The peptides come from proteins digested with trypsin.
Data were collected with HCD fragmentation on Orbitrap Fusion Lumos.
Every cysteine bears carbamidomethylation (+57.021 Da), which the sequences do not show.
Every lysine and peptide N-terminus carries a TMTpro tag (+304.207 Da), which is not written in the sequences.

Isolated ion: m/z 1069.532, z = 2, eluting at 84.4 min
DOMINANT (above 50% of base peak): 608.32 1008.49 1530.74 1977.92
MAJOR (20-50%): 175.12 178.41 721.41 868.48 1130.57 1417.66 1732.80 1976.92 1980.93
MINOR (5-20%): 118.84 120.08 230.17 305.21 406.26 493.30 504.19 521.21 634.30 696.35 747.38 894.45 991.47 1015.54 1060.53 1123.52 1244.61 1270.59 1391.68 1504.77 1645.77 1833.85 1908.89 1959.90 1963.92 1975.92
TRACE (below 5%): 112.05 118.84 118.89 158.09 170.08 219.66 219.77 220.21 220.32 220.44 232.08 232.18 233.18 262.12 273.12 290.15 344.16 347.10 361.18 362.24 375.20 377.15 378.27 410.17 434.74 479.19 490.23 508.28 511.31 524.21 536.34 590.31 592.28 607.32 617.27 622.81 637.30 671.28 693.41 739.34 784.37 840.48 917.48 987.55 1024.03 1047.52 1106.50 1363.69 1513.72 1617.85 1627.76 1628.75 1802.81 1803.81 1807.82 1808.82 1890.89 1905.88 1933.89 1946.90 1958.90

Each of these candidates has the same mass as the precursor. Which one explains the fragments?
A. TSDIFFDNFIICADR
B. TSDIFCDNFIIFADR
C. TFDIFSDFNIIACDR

A fits best.

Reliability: 99%
Ions assigned: immonium F 120.08 | y1-NH3 158.09 | y1 175.12 | internal CA 232.08 | internal NF 262.12 | y2-NH3 273.12 | y2 290.15 | tag ion 305.21 | y3-NH3 344.16 | internal CAD 347.10 | y3 361.18 | internal NFI 375.20 | internal FDN 377.15 | a1 378.27 | b1 406.26 | internal FFD 410.17 | internal DNFI 490.23 | b2 493.30 | y4-NH3 504.19 | y4 521.21 | internal FFDN 524.21 | b3-H2O 590.31 | b3 608.32 | y5-NH3 617.27 | y5 634.30 | a4 693.41 | b4 721.41 | y6 747.38 | a5 840.48 | b5 868.48 | y7 894.45 | a6 987.55 | y8-NH3 991.47 | y8 1008.49 | b6 1015.54 | prec-H2O^2 1060.53 | y9-NH3 1106.50 | y9 1123.52 | b7 1130.57 | b8 1244.61 | y10 1270.59 | a9 1363.69 | b9 1391.68 | y11 1417.66 | b10 1504.77 | y12-NH3 1513.72 | y12 1530.74 | b11 1617.85 | y13-H2O 1627.76 | y13-NH3 1628.75 | y13 1645.77 | y14 1732.80 | b14-NH3 1946.90